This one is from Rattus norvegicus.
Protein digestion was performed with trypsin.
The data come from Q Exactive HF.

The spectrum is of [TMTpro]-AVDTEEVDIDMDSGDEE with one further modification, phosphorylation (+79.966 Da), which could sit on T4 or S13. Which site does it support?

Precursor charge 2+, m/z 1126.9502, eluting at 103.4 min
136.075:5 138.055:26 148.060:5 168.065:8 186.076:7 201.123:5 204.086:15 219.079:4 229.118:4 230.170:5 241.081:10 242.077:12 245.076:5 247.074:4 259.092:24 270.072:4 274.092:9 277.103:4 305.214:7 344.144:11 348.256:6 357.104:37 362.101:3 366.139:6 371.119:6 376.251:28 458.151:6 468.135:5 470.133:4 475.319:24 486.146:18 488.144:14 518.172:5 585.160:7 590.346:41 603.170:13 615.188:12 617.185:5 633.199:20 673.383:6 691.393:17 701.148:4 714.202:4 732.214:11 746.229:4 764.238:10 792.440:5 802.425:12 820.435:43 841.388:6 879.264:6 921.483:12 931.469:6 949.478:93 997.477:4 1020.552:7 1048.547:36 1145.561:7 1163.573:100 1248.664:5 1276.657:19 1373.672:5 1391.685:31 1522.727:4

The signal assigned to b5 at 820.435, b6 at 949.478 and b8 at 1163.573 is compatible with S13 and not with T4. It is on S13, making the peptide [TMTpro]-AVDTEEVDIDMDS[Phospho]GDEE.

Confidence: almost certain
Fragment ions: b8 (1163.573) | b6 (949.478) | b5 (820.435) | b3 (590.346) | b7 (1048.547) | b10 (1391.685) | b1 (376.251) | y2-H2O (259.092) | b2 (475.319) | y6-H3PO4 (633.199) | b9 (1276.657) | b4 (691.393) | b5-H2O (802.425) | a6 (921.483) | int(EVD) (344.144) | y7-H3PO4 (764.238) | b8-H2O (1145.561) | a7 (1020.552) | whole tag (305.214) | y8-H3PO4 (879.264) | b4-H2O (673.383) | a1 (348.256) | b6-H2O (931.469) | int(DE) (245.076) | a5 (792.440) | a9 (1248.664) | y5-H3PO4 (518.172) | int(EV-CO) (201.123) | y1 (148.060) | b10-H2O (1373.672) | y2 (277.103) | int(EV) (229.118) | int(DM) (247.074) | int(DM-CO) (219.079) | b11 (1522.727) | int(DMD) (362.101)